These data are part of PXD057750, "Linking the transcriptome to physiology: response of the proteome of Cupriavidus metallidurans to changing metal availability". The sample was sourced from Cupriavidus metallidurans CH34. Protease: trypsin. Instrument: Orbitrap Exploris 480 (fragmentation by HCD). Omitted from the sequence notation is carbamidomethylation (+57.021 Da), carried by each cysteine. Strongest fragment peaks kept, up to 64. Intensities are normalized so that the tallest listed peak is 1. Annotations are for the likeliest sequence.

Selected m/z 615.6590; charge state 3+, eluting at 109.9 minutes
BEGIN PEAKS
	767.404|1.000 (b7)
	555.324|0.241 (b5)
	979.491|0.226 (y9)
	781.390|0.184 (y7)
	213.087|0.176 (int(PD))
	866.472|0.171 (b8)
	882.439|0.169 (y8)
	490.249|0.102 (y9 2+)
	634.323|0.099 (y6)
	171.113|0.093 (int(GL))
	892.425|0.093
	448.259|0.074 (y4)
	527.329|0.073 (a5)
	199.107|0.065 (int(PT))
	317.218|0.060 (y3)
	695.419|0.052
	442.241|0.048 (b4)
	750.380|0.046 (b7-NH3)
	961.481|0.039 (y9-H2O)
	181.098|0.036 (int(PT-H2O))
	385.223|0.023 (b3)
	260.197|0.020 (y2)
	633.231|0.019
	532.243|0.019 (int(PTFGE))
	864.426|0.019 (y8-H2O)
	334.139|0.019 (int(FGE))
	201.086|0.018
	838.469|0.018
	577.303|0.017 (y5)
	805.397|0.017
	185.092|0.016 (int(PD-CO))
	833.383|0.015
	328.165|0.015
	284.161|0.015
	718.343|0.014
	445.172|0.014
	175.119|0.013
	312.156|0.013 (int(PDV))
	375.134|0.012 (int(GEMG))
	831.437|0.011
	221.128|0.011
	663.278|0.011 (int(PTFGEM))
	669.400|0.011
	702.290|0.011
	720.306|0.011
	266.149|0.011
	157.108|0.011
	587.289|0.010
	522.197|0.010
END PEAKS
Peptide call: RVEGLPDVPTFGEMGLK [0.99]
Mods: none; Monoisotopic mass: 1843.9502 Da; Precursor mass error: +2.7 ppm; Matched intensity: 88%; Backbone bonds with an ion: 12 of 16; Organism: Cupriavidus metallidurans